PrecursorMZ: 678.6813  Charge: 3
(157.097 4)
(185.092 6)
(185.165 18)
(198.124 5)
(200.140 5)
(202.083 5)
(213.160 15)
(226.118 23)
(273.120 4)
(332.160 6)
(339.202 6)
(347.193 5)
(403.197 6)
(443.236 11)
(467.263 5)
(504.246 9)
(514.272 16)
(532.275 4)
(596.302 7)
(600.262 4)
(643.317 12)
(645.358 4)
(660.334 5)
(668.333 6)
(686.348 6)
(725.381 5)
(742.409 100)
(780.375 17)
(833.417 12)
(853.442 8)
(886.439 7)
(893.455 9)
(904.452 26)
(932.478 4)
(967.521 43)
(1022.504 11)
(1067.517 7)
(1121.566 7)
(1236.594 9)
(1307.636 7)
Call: IVTPSGATADVEIHEAPNGR
Assignment confidence: 99%
Modifications: none; Precursor mass error: +2.1 ppm; Matched intensity: 28%
Matched peaks: 443.236 -> y4, 514.272 -> y5, 643.317 -> y6, 780.375 -> y7, 893.455 -> y8, 1022.504 -> y9, 1121.566 -> y10, 1236.594 -> y11, 1307.636 -> y12, 213.160 -> b2, 185.165 -> a2
Apparently also in the isolation window: SNAKPSTFAYPQPLQQEK, charge 3, m/z 678.68; its peaks: 202.083 -> b2, 273.120 -> b3, 532.275 -> y4, 645.358 -> y5, 686.348 -> b7, 742.409 -> y6, 833.417 -> b8, 904.452 -> b9, 967.521 -> y8, 1067.517 -> b10

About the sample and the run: Sample species: Schistosoma mansoni. The sample: material: esophageal fragment; time: adult, 45 days after mouse infection. The proteins had been digested by trypsin.